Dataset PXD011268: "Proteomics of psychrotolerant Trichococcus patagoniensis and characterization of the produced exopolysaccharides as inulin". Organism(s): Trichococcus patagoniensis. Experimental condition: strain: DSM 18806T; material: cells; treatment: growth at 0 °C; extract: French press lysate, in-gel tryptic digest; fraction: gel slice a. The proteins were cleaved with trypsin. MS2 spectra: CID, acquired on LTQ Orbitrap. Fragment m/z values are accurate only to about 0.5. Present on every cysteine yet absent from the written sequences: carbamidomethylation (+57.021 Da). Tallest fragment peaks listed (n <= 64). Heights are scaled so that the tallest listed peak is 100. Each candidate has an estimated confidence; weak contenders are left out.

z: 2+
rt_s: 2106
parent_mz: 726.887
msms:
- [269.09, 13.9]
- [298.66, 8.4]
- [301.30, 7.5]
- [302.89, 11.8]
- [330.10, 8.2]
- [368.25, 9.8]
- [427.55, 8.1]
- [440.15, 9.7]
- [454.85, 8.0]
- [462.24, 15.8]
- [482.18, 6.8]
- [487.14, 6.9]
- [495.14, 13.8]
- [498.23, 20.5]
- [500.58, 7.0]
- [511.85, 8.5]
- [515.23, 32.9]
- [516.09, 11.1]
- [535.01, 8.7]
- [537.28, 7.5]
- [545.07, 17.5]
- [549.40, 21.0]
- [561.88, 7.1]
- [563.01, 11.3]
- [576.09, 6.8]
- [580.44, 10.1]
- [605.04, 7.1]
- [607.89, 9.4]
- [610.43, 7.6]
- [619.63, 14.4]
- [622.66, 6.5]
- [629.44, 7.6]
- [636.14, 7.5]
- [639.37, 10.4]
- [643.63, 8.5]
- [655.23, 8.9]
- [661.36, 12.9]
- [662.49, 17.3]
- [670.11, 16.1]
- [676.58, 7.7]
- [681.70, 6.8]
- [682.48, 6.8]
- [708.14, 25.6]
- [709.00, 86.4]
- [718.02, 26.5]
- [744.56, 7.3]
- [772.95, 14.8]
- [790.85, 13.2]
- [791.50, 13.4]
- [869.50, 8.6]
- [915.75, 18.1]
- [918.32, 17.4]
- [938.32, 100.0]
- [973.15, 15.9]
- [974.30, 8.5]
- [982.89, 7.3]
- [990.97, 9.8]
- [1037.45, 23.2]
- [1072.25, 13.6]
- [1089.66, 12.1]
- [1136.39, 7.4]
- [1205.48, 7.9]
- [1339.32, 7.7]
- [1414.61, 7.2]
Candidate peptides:
  ITSNVFEISDVTK 0.99
Modifications: none
Formula: C64H105N15O23
Intensity explained: 33%
Source protein: DNA topoisomerase 1 (topA, A0A2T5IKX9)
Protein positions: 232-244
Precursor neutral mass: 1451.759 Da
Order not fixed by the main ion series: I1-N4, F6-I8, D10-V11, T12-K13
Assigned peaks: 462.24 y4; 549.40 y5; 938.32 y8; 1037.45 y9; 515.23 b5; 1205.48 b11; 498.23 b5-NH3; 1089.66 b10-NH3; 662.49 y6 or b6; 791.50 y7 or b7; 718.02 precursor-H2O++; 516.09 b5 isotope